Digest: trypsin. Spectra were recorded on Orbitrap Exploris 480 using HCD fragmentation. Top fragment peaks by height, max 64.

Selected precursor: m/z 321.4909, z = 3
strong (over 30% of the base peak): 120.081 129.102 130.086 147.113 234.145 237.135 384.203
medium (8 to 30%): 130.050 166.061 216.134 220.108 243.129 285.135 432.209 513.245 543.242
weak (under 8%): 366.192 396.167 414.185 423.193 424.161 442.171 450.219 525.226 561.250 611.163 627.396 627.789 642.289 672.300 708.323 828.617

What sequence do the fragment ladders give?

The precursor, m/z 321.4909 with charge state 3+, has neutral mass 961.451 Da.

y ladder (C-terminus first), start = water + proton (19.018):
y1 147.113: +128.095 = K
y2 234.145: +87.032 = S
y4 450.219: +216.074 = a gap consistent with C + L/I, or D + T, or E + S
Last y ion to whole peptide (MH+): 512.24 = an unassigned stretch

b ions in order from the N-terminus, measured from a proton (1.007):
b2 237.135: +236.128 = a gap consistent with H + V
b3 384.203: +147.068 = F
b4 513.245: +129.042 = E
b5 642.289: +129.044 = E
From the last b ion up to MH+ less water: 302.16 = an unassigned stretch

b 642.289 plus y 234.145 differs from the neutral mass plus two protons by 87.03 = S

Sequence with mass gaps: <gap 236.128>FEESSK.

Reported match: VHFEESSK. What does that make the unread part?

236.128 = VH (calculated 236.127)
Its calculated mass is 961.451 Da, and the precursor gives 961.451.

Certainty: firm, 99%
Interpreted peaks:
y1: 147.11
y2: 234.15
y4: 450.22
b2: 237.14
b3: 384.20
b4: 513.25
b5: 642.29
y1-H2O: 129.10
y1-NH3: 130.09
y2-H2O: 216.13
y4-H2O: 432.21
y5-H2O: 561.25
y6-H2O: 708.32
y7-H2O^2: 423.19
b3-H2O: 366.19
int. HF: 285.14
immonium F: 120.08